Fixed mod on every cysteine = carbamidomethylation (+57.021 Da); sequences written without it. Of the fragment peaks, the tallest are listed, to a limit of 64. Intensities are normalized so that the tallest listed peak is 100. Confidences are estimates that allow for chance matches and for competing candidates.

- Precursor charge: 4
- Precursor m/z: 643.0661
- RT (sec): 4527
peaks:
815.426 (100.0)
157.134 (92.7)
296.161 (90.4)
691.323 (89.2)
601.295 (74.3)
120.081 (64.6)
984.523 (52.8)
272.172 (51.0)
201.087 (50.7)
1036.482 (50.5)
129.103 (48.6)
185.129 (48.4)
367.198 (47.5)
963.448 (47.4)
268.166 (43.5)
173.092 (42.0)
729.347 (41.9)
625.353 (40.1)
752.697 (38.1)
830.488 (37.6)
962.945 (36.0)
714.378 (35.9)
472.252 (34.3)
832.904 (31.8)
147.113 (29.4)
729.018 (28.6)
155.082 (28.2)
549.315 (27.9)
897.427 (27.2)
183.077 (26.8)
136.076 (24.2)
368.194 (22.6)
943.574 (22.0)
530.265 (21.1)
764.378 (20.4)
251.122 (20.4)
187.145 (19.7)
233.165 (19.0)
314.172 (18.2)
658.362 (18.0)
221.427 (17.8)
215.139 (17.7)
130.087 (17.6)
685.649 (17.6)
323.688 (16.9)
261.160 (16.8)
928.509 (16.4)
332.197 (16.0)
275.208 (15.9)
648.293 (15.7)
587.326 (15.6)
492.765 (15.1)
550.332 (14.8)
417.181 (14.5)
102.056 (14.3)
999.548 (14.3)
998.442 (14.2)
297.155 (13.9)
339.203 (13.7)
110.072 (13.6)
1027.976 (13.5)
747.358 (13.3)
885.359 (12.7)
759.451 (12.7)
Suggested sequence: EAIAIFMEHSFKDENQEFQKK
Confidence: high, 99%
Runners-up: none found
PTMs: none | Chemical formula: C115H173N29O36S | Error: +1.3 ppm | Share of listed intensity explained: 46% | Organism: Homo sapiens | Measured neutral mass: 2568.235 Da | Residues whose order the peaks leave open: E1-A2, S10-E17, F18-Q19
What each peak is: 147.113 (y1), 275.208 (y2), 550.332 (y4), 764.378 (y12^2), 832.904 (y13^2), 897.427 (y14^2), 962.945 (y15^2), 1036.482 (y16^2), 691.323 (y16^3), 729.018 (y17^3), 752.697 (y18^3), 201.087 (b2), 314.172 (b3), 129.103 (y1-H2O), 130.087 (y1-NH3), 1027.976 (y16-NH3^2), 183.077 (b2-H2O), 296.161 (b3-H2O), 367.198 (b4-H2O), 102.056 (a1), 173.092 (a2), 332.197 (internal AIF), 110.072 (imm H), 120.081 (imm F), 729.347 (y17^3 isotope), 963.448 (y15^2 isotope)

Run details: Source species: Homo sapiens. Sample conditions: material: bladder tissue; method: LC-MS/MS, Q Exactive HF. Proteolytic enzyme: trypsin. Which fragmentation method? HCD.